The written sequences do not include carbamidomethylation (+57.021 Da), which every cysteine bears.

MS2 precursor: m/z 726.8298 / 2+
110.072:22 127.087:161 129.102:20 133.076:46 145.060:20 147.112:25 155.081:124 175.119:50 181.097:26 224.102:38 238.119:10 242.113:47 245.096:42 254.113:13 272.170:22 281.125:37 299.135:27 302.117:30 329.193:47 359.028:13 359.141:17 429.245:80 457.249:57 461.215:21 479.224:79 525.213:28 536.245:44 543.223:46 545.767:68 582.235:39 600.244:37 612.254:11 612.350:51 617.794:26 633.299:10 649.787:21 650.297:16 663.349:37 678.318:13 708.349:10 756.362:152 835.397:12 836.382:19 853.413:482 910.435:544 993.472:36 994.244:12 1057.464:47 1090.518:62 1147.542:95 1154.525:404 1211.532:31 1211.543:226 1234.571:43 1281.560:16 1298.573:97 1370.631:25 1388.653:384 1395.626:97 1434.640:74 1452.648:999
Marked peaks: y1+ at 175.119; y2+ at 272.170; y3+ at 329.193; y4+ at 457.249; y7+ at 756.362; y8+ at 853.413; y9+ at 910.435; y10+ at 1057.464; y11+ at 1154.525; y12+ at 1211.543; y13+ at 1298.573; y13++ at 649.787; y14+ at 1395.626; b2+ at 155.081; b3+ at 242.113; b4+ at 299.135; b6+ at 543.223; b7+ at 600.244; y8-H2O+ at 835.397; y8-NH3+ at 836.382; y10-CH4SO+ at 993.472; y11-CH4SO+ at 1090.518; y12-CH4SO+ at 1147.542; y13-CH4SO+ at 1234.571; y13-NH3+ at 1281.560; y13-CH4SO++ at 617.794; b3-H2O+ at 224.102; b4-H2O+ at 281.125; b6-CH4SO+ at 479.224; b6-H2O+ at 525.213; b7-CH4SO+ at 536.245; b7-H2O+ at 582.235; b8-CH4SO+ at 633.299; a2+ at 127.087; precursor+ at 1452.648; internal SG at 145.060; internal PM[+15.9949] at 245.096; internal GPM[+15.9949] at 302.117
Peptide candidates:
1) GPSGPM[+15.9949]GPP[+15.9949]GEQGPR - 0.70

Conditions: This one is from Danio rerio. 25 larval heads lysed in LYSE buffer with beads and sonication; iST kit (PreOmics) digestion; C18 nano-LC (Ultimate 3000 RSLCnano) on Q Exactive, HCD; MaxQuant label-free quantification. Recorded for this sample: material: larval heads. The proteins were cleaved with trypsin. Acquisition instrument: Q Exactive. Fragment peaks have been charge-reduced to 1+ wherever their charge could be determined.